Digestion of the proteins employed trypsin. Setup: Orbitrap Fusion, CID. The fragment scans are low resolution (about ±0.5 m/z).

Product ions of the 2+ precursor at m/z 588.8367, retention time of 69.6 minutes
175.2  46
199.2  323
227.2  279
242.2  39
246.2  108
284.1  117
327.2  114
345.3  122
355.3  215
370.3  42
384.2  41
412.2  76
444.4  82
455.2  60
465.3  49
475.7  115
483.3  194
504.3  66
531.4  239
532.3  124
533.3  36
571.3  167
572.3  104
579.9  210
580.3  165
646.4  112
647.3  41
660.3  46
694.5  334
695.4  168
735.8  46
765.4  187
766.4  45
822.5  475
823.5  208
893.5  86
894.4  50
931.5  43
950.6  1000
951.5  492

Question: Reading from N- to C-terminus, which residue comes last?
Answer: The residue is arginine (R).

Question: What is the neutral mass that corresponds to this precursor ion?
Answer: Evaluating 2 × (m/z − 1.00728) gives 1175.659 Da.

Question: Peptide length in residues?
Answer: It contains 12 residues.

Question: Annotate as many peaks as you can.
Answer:
175.2,y1
246.2,y2
345.3,y3
444.4,y4
531.4,y5
694.5,y6
765.4,y7
822.5,y8
893.5,y9
950.6,y10
475.7,y10^2
227.2,b2
284.1,b3
355.3,b4
412.2,b5
483.3,b6
646.4,b7
931.5,b10
465.3,b6-H2O
199.2,a2
384.2,a5
455.2,a6
327.2,a4 or y3-H2O
579.9,parent-H2O^2
647.3,b7 isotope
695.4,y6 isotope
766.4,y7 isotope
823.5,y8 isotope
894.4,y9 isotope
951.5,y10 isotope

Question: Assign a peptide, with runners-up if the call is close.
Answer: LIGAGAYSVVAR
Probability correct: 99%
Runners-up: none

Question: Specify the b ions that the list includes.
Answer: b2, b3, b4, b5, b6, b7 and b10.

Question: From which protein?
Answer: Protein kinase domain-containing protein (AB1Y20_001754, A0AB34KEG3), residues 29 to 40.

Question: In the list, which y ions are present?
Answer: y1, y2, y3, y4, y5, y6, y7, y8, y9 and y10.

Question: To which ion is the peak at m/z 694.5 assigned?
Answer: The peak at m/z 694.5 belongs to y6, i.e. the last 6 residues (YSVVAR), charge 1+.